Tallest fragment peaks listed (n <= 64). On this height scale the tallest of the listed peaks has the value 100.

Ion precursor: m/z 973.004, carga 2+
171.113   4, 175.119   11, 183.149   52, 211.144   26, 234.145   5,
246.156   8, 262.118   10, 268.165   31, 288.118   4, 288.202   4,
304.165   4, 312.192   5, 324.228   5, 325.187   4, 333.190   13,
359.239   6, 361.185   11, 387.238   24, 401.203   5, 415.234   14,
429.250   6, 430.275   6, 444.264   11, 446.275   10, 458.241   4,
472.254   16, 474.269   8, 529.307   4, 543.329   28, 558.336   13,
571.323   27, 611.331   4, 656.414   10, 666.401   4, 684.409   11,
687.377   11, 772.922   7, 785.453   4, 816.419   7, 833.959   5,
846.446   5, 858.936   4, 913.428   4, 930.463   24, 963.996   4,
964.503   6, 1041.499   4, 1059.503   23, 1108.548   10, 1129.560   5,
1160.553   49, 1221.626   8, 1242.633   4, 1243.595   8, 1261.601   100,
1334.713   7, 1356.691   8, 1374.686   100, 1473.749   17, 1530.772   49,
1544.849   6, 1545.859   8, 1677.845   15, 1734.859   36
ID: PIGFGVLTTENEEQALAR (99%)
Modifications: none
Elemental formula: C85H137N23O29
Explained intensity: 83%
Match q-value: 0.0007
Protein match: 6,7-dimethyl-8-ribityllumazine synthase (ribH, P61720)
Organism: Bdellovibrio bacteriovorus
Observed mass: 1943.993 Da
Order taken from the database: P1-I2
Assignments: 171.113: int IG; 175.119: y1; 183.149: a2; 211.144: b2; 246.156: y2; 262.118: int GFG; 268.165: b3; 304.165: int FGV; 359.239: y3; 361.185: int GFGV; 387.238: a4; 415.234: b4; 430.275: y4; 472.254: b5; 543.329: a6; 558.336: y5; 571.323: b6; 656.414: a7; 666.401: b7-H2O; 684.409: b7; 687.377: y6; 785.453: b8; 816.419: y7; 858.936: y16-H2O 2+; 913.428: y8-NH3; 930.463: y8; 963.996: precursor-H2O 2+; 964.503: precursor-H2O 2+ 13C; 1041.499: y9-H2O; 1059.503: y9; 1160.553: y10; 1243.595: y11-H2O; 1261.601: y11; 1374.686: y12; 1473.749: y13; 1530.772: y14; 1677.845: y15; 1734.859: y16

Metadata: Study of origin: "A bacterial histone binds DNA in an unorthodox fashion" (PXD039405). The sample: organism: Bdellovibrio bacteriovorus; material: cells; extract: whole cell extract; method: Q Exactive, HCD, 120 min gradient. The protein sample was treated with trypsin for digestion. These are HCD spectra.